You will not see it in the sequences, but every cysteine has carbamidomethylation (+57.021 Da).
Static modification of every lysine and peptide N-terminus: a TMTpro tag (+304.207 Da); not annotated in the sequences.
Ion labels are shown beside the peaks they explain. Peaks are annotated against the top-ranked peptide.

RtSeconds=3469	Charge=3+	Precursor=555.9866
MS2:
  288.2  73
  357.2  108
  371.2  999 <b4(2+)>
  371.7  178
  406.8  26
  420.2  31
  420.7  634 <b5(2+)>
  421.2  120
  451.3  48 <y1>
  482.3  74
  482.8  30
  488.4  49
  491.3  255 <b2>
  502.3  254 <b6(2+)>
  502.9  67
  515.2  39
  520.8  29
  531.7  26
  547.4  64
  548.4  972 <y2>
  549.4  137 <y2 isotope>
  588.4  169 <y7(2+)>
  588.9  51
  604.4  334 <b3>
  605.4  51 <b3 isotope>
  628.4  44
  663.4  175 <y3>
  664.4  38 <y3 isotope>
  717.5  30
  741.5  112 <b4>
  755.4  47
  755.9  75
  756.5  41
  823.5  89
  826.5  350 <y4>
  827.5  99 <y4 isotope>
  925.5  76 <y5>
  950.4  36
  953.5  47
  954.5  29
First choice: GEIHVYDPK 0.99
PTMs: only the fixed ones
Monoisotopic mass: 1664.9383 Da
Mass error: -0.2 ppm
Matched intensity: 77%
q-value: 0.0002
Measured neutral mass: 1664.938 Da
Stretches of unproven order: G1-E2

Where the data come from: Material from Streptomyces formicae was analysed. Experimental condition: material: whole-cell biomass; medium: SFM agar; time: 5 days growth. The peptides result from digestion with trypsin. The fragmentation method was CID, and the measurements were made on Orbitrap Eclipse. MS2 resolution: low (0.5 m/z tolerance).